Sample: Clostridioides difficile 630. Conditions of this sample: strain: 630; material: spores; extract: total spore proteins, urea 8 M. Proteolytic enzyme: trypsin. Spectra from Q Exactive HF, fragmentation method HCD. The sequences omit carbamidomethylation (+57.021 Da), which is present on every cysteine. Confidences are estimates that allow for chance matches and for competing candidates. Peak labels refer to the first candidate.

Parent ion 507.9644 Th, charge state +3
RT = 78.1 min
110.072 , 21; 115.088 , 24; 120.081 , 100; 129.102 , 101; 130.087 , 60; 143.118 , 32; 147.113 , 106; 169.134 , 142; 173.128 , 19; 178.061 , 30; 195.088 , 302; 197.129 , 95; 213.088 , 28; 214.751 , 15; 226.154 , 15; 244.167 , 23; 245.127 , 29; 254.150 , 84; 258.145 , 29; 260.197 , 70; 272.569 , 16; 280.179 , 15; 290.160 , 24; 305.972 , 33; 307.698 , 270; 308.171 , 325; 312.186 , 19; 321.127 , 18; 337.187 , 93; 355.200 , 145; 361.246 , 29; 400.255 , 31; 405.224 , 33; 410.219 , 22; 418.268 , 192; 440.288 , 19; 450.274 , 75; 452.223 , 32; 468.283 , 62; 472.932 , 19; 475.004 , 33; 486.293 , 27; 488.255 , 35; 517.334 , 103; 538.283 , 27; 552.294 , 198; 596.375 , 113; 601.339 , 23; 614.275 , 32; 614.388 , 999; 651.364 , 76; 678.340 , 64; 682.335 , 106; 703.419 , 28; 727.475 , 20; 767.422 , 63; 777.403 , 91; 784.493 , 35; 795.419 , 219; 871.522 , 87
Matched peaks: 147.11 y_1, 260.20 y_2, 361.25 y_3, 418.27 y_4, 517.33 y_5, 614.39 y_6, 307.70 y_6^2+, 727.48 y_7, 784.49 y_8, 871.52 y_9, 195.09 b_2, 308.17 b_3, 405.22 b_4, 552.29 b_5, 651.36 b_6, 795.42 b_8, 129.10 y_1-18, 130.09 y_1-17, 400.26 y_4-18, 596.38 y_6-18, 290.16 b_3-18, 777.40 b_8-18, 280.18 a_3, 767.42 a_8, 169.13 internal PV-28, 197.13 internal PV, 245.13 internal PF, 254.15 internal PVG, 258.15 internal SGI, 355.20 internal SGIP, 468.28 internal PVGTL, 488.26 internal PFVSG, 601.34 internal PFVSGI, 110.07 Imm-H, 120.08 Imm-F
Possible sequences:
1. GHIPFVSGIPVGTLK (confident, 99%)
Mods: none
Molecular formula: C72H116N18O18
Error: -0.1 ppm
Bonds covered: 13 of 14
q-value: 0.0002
Protein match: ATP hydrolase epsilon chain (atpC1, Q180W6)
Protein positions: 38-52
Measured neutral mass: 1520.871 Da
Residues the ladder does not order: G1-H2